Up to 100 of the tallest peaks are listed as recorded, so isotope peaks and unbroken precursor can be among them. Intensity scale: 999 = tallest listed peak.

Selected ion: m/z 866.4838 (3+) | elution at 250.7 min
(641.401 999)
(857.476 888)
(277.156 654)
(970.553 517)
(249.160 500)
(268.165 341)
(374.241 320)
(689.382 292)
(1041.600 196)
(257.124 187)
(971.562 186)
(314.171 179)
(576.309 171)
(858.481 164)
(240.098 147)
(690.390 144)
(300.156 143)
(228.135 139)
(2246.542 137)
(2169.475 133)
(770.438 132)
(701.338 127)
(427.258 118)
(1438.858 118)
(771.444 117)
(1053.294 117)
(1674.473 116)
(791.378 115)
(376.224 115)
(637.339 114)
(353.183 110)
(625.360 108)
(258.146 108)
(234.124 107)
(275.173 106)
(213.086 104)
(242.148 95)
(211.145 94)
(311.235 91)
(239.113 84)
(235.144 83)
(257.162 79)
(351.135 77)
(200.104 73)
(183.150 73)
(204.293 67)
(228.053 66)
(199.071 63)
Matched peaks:
200.104  int(QA)
228.135  int(VQ)
242.148  int(IQ)
249.160  a(2)
257.124  int(QQ)
257.162  y(2)-H2O
258.146  y(2)-NH3
268.165  int(PAV)
275.173  y(2)
277.156  b(2)
300.156  int(VAE)
314.171  int(AEL)
374.241  y(3)
376.224  b(3)
427.258  int(AELI)
576.309  b(5)
641.401  y(6)
689.382  b(6)
690.390  b(6) isotope
770.438  y(7)
771.444  y(7) isotope
857.476  y(8)
858.481  y(8) isotope
970.553  y(9)
971.562  y(9) isotope
1041.600  y(10)
Peptide matches:
1. IYVAELIQQLQQQALSEPAVVQK as its M+1 isotope | good, 85%
Calculated mass: 2595.4272 Da; Explained intensity: 76%; Backbone bonds with an ion: 11 of 22; Protein: Large ribosomal subunit protein bL28m (MRPL28, Q13084); Protein positions: 229-251; Organism: Homo sapiens; Precursor neutral mass: 2596.430 Da (M+1 peak); Residues whose order the peaks leave open: I1-Y2, A4-E5, I7-Q13, P18-V20, Q22-K23

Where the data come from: The sample was obtained from Homo sapiens. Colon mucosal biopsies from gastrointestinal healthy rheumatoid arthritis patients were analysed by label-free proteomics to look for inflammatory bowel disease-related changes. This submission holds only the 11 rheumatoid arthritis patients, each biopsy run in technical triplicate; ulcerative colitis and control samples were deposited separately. Experimental condition: material: colon mucosa biopsy; clinical group: rheumatoid arthritis, gastrointestinal healthy; method: label-free LC-MS/MS, Q Exactive Plus, positive DDA. Digest: trypsin. The peptide ions were fragmented by HCD.